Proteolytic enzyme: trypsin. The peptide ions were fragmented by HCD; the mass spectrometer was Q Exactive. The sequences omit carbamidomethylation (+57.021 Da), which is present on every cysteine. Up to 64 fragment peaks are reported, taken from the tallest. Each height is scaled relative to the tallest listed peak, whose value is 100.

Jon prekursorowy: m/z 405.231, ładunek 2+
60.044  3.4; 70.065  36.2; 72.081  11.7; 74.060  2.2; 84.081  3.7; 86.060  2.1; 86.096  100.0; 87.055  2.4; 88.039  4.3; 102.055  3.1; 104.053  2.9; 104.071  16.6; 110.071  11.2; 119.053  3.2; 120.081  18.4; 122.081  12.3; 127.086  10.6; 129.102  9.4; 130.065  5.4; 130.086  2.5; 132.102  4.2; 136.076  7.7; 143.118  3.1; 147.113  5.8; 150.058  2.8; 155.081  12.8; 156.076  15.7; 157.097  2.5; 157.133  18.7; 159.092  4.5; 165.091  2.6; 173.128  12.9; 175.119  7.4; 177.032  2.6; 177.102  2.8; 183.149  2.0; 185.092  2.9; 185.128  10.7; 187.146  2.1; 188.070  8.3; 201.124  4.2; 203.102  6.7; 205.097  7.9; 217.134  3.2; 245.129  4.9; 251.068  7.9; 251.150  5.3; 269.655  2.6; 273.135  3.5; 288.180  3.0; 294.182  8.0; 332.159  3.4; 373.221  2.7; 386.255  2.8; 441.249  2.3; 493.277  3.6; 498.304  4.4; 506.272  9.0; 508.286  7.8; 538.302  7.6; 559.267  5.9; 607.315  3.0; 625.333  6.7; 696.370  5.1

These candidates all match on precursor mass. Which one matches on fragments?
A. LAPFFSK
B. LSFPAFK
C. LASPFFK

C.

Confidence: almost certain
Fragment assignments:
* 86.10 = imm. L/I
* 70.07 = imm. P
* 157.13 = a2
* 120.08 = imm. F
* 185.13 = b2
* 129.10 = y1-18
* 294.18 = y2
* 538.30 = y4
* 625.33 = y5
* 147.11 = y1
* 696.37 = y6
* 245.13 = internal PF
* 84.08 = imm. K-17
* 60.04 = imm. S
* 332.16 = internal SPF
* 217.13 = internal PF-28
* 185.09 = internal SP
* 269.66 = y4^2
* 157.10 = internal SP-28
* 130.09 = y1-17
* 441.25 = y3